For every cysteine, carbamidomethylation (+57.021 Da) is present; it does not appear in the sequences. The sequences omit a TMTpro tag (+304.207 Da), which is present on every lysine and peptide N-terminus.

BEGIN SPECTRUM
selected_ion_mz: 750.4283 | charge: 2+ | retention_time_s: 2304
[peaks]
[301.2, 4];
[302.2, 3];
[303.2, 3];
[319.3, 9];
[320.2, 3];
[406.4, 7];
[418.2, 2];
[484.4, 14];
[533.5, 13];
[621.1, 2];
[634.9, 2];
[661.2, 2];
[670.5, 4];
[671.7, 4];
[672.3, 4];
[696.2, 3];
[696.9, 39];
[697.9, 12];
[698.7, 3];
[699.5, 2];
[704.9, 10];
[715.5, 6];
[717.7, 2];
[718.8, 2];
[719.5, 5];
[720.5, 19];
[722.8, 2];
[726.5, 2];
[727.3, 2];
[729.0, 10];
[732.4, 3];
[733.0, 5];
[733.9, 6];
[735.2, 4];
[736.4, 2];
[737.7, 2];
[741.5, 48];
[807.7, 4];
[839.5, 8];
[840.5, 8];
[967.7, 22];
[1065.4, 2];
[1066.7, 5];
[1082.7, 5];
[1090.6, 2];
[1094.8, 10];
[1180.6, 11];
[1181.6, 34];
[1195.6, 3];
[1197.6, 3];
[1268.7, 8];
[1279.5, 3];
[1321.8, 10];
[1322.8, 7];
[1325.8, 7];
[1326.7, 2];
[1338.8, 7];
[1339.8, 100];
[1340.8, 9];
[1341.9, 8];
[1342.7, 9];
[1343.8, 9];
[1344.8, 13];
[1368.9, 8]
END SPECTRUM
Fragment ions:
406.4: y3
418.2: b1
484.4: y5²⁺
533.5: b2
741.5: p-H2O²⁺
967.7: y5
1082.7: y6
1094.8: b4
1325.8: b6
1326.7: b6 iso1
Proposed sequence: IDKEACR
Chance of being right: 0.85
Competing matches: none
Mods: only the fixed ones
Elemental formula: C51[13C]14H112N14[15N]4O19S
Error: -0.2 ppm
Matched intensity: 22%
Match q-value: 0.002
From protein: Coactosin-like protein (Cotl1, Q9CQI6)
Protein positions: 5-11
Taxon: Mus musculus
Observed mass: 1498.842 Da

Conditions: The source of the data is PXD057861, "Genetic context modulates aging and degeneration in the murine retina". The biological source of the sample is Mus musculus. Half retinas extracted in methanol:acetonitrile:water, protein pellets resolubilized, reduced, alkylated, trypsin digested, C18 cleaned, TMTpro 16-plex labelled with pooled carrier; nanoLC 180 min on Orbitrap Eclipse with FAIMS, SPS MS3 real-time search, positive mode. The protease used was trypsin. Spectra were recorded on Orbitrap Eclipse using CID fragmentation. Low-resolution MS/MS; allow 0.5 m/z on fragment masses.